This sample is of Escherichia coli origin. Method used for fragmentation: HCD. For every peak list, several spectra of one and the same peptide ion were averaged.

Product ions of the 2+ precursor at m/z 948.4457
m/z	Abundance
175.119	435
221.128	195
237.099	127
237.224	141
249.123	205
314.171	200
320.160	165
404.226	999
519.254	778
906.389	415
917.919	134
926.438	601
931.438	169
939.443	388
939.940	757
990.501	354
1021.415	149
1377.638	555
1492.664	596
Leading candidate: TFAANTIRDNGTDDQTR
Confidence in the match: 0.90
Mods: none
Elemental formula: C76H122N26O31
Matched intensity: 81%
Backbone bonds with an ion: 7 of 16
Taxon: Escherichia coli
Marked peaks: 404.226 y3 | 519.254 y4 | 939.940 prec-NH3^2 | 1492.664 b14 | 1377.638 b13 | 175.119 y1 | 906.389 y8 | 939.443 prec-H2O^2 | 990.501 b9 | 249.123 b2 | 221.128 a2 | 320.160 b3 | 1021.415 y9